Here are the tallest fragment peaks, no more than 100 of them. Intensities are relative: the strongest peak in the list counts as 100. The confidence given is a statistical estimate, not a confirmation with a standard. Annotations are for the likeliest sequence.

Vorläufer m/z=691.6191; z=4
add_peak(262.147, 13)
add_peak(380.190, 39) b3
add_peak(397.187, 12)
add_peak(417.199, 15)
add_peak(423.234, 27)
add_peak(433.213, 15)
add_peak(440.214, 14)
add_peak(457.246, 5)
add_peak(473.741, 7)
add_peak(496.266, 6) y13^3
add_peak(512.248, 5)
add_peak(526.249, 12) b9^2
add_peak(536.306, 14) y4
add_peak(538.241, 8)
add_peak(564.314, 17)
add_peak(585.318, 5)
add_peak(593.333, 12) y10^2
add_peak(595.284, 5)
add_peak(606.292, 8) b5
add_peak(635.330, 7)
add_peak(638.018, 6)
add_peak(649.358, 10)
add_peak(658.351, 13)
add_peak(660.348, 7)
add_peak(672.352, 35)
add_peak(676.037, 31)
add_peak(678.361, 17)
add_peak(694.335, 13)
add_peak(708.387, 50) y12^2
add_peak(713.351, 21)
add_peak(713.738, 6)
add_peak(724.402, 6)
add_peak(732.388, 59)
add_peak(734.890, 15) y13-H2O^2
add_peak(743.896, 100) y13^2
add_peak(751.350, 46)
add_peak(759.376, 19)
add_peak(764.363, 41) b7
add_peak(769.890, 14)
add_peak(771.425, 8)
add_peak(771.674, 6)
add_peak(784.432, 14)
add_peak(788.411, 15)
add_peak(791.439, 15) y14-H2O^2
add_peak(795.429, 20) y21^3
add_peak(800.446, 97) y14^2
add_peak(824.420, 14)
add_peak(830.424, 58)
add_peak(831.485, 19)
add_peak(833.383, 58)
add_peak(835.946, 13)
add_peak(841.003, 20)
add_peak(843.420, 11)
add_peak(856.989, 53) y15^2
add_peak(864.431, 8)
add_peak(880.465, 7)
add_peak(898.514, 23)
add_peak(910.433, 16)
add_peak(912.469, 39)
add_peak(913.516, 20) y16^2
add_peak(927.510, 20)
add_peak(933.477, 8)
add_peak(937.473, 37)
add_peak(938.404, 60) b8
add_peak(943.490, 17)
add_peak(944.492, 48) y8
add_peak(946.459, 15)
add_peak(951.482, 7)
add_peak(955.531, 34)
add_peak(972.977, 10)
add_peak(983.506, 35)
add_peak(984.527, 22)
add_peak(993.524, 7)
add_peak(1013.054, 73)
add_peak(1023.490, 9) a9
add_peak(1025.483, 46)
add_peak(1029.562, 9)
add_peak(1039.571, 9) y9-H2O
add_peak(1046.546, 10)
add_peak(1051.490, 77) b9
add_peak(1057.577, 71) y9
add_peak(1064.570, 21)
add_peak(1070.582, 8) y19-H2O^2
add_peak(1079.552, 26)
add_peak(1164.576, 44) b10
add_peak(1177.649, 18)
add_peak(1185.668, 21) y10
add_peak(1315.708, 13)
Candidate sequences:
#1 IHEPETGC(+71.04)LLIATEKLDGVHIFEK (0.75)

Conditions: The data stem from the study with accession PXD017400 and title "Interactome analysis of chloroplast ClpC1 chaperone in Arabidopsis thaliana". In terms of species, the sample is from Arabidopsis thaliana. Experimental condition: material: rosette leaf, StrepTactin affinity eluate. Digested with trypsin. Instrument of acquisition: Q Exactive.